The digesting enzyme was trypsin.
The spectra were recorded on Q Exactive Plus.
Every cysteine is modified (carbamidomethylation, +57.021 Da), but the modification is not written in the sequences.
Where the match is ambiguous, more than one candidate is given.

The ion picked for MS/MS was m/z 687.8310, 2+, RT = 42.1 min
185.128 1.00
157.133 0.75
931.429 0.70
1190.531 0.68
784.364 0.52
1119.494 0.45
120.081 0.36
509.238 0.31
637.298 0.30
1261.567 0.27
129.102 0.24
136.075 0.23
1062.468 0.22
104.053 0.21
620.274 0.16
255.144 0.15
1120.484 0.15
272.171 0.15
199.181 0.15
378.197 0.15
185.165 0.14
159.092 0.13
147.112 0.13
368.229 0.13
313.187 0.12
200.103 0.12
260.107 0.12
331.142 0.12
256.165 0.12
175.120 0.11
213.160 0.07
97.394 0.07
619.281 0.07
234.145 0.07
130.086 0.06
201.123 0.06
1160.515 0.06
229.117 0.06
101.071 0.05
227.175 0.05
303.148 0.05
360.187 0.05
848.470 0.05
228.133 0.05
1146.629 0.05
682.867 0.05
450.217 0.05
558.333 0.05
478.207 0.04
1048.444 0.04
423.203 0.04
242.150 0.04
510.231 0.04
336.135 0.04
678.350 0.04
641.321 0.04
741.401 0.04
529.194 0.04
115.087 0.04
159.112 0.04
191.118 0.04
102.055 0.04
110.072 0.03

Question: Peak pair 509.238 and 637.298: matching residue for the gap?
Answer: Observed difference: 128.060. Matching residue: glutamine (Q). Residue mass: 128.059.

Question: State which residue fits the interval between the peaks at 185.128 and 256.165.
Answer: A gap of 71.037 fits alanine (A), residue mass 71.037.

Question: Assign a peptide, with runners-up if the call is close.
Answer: IAAGMFFQMGSSK
Conf.: confident, 99%
Lower-ranked matches: none

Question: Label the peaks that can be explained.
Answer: 101.071 is imm(Q), 104.053 is imm(M), 120.081 is imm(F), 129.102 is y1-H2O, 130.086 is y1-NH3, 147.112 is y1, 157.133 is a2, 185.128 is b2, 200.103 is int AAG, 234.145 is y2, 256.165 is b3, 260.107 is int QM, 313.187 is b4, 331.142 is int AAGM, 336.135 is int GMF, 360.187 is y4-H2O, 378.197 is y4, 423.203 is int FFQ, 509.238 is y5, 619.281 is y6-H2O, 620.274 is y6-NH3, 637.298 is y6, 784.364 is y7, 931.429 is y8, 1062.468 is y9, 1119.494 is y10, 1190.531 is y11, 1261.567 is y12

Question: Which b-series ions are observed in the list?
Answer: b2, b3 and b4.

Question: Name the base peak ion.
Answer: The ion observed at m/z 185.128 is b2. It represents the first 2 residues (IA), charge 1+.

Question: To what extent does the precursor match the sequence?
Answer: The m/z should be 687.8309 in theory, so the error is +0.2 ppm.